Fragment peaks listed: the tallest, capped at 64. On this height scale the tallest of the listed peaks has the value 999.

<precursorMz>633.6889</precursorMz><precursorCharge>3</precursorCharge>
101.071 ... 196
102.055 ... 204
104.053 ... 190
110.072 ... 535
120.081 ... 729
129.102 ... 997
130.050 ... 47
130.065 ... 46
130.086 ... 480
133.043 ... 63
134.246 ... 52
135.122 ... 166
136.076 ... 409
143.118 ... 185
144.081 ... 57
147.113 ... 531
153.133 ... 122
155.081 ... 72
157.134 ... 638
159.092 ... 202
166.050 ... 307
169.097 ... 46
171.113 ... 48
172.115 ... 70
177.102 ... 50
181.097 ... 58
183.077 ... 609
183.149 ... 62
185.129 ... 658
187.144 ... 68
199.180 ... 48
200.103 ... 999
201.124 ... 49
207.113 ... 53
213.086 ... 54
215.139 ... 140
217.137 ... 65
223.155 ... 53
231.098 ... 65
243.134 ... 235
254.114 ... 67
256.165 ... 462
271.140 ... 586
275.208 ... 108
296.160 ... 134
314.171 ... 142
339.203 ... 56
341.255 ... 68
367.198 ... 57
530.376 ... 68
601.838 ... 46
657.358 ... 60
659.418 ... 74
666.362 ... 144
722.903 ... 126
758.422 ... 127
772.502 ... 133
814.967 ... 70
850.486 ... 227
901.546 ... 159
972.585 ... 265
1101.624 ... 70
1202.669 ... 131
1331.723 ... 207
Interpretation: AQALAIETEAELERVKK [confident, 99%]
Molecular formula: C82H143N23O28 | Calculated mass: 1898.0473 Da | Precursor mass error: -1.3 ppm | Matched intensity: 70% | Protein's organism: Mus musculus
Ion assignments: 200.103 [b2], 129.102 [y1-H2O], 185.129 [int AL], 157.134 [int AL-CO], 183.077 [b2-NH3], 271.140 [b3], 147.113 [y1], 130.086 [y1-NH3], 256.165 [int ALA], 972.585 [y8], 243.134 [int IE], 850.486 [y15++], 1331.723 [y11], 102.055 [imm E], 101.071 [imm Q], 901.546 [y7], 666.362 [y11++], 314.171 [int AIE], 215.139 [int IE-CO], 296.160 [int AIE-H2O], 772.502 [y6], 1202.669 [y10], 758.422 [y13++], 722.903 [y12++], 275.208 [y2], 659.418 [y5], 1101.624 [y9], 814.967 [y14++], 530.376 [y4], 254.114 [b3-NH3], 231.098 [int ET], 657.358 [y11-H2O++], 367.198 [b4-NH3], 213.086 [int ET-H2O], 601.838 [y10++]

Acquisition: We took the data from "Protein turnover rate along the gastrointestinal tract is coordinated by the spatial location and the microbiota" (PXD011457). Sample source (organism): Mus musculus. Epithelial cells were lysed in boiling SDS buffer, digested with LysC by FASP and fractionated by SAX into pH fractions. Mucus samples were prepared by FASP with guanidinium chloride. Analysis was by nanoLC-MS/MS on a Q Exactive. The sample: fraction: SAX fraction pH 3. Method used for fragmentation: HCD.